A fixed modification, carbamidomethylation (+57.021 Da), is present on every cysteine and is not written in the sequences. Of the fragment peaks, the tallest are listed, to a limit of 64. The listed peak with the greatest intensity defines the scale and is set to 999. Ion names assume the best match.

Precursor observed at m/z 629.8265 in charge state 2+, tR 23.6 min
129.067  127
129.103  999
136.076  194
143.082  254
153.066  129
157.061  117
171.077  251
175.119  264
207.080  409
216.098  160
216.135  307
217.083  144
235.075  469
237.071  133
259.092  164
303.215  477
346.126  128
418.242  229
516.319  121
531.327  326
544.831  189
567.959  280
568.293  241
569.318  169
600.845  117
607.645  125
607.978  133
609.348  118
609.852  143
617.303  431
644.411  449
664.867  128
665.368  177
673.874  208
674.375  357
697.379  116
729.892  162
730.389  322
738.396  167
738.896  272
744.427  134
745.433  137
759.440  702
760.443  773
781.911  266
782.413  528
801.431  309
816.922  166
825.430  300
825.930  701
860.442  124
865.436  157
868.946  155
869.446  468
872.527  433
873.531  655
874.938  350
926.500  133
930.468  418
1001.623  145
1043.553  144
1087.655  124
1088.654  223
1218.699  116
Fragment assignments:
175.119 y1
216.098 b2
617.303 y6
730.389 y7
801.431 y8
930.468 y9
1043.553 y10
Best candidate: NTIEALGGEAQR - 90%
PTMs: none
Elemental formula: C51H87N17O20
Precursor error: +5.7 ppm
Backbone bonds with an ion: 6 of 11
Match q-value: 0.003
Neutral mass: 1257.638 Da
Likely also present: M[Oxidation]SSSEEESKIDLLDRK (3+), giving b2 235.075, y2 303.215, y3 418.242, y4 531.327, y5 644.411, y6 759.440, y7 872.527, y9 1087.655

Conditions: The peptides come from proteins digested with trypsin. Instrument = Orbitrap Fusion Lumos; fragmentation = HCD.